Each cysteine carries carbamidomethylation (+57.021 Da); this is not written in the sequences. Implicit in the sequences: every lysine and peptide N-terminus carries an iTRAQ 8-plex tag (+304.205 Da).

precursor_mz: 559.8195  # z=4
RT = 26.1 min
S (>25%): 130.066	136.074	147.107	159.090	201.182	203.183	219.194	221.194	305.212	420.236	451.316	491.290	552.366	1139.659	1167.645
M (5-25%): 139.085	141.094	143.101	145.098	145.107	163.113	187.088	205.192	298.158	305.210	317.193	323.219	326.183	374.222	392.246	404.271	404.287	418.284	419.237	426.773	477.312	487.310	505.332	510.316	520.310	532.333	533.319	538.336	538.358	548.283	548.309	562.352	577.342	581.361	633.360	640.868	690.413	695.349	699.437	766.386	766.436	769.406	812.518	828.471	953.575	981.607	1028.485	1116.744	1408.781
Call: DKEWIQEFTK
P(correct): 0.99
Precursor mass error: -8.0 ppm; Intensity explained: 35%; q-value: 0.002; Order not fixed by the main ion series: none
Fragment assignments: 451.316 -> y1, 420.236 -> b1, 159.090 -> imm(W), 491.290 -> b3++, 1167.645 -> b4, 552.366 -> y2, 1139.659 -> a4, 699.437 -> y3, 305.210 -> tag ion, 426.773 -> b2++, 953.575 -> a3, 1408.781 -> b6, 828.471 -> y4, 392.246 -> a1, 769.406 -> b7++, 640.868 -> b5++

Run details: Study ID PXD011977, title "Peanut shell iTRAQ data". Sample organism: Arachis hypogaea. Experimental condition: run type: fraction series; material: shell; extract: high-pH reversed-phase peptide fraction; itraq channels: mixed treatment conditions. The peptides result from digestion with trypsin. Analysis was carried out on TripleTOF 5600.